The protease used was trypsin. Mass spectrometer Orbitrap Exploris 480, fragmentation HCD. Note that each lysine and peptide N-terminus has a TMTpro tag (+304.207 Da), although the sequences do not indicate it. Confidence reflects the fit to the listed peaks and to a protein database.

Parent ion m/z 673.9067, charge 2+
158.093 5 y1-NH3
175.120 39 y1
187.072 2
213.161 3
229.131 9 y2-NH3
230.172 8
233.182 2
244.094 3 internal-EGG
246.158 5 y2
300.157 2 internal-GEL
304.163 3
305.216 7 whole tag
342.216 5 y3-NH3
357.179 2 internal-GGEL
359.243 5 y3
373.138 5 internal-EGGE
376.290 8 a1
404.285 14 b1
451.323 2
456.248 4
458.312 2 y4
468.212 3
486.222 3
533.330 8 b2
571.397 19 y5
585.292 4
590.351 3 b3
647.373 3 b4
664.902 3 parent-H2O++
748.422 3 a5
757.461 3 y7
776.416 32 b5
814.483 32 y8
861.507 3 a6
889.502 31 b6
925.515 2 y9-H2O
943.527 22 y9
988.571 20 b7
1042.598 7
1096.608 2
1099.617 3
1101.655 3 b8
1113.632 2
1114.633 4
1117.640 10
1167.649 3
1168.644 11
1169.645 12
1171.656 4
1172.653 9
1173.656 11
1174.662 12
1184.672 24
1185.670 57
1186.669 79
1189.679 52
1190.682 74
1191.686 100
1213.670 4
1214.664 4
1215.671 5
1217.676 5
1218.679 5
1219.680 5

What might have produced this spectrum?
* VEGGELVIAR 0.99

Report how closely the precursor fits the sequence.
The m/z should be 673.9018 in theory, so the error is +7.3 ppm.

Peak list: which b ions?
b1, b2, b3, b4, b5, b6, b7 and b8.

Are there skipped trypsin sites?
No site was missed.

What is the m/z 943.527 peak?
The ion at m/z 943.527 is y9, corresponding to the last 9 residues (EGGELVIAR), charge 1+.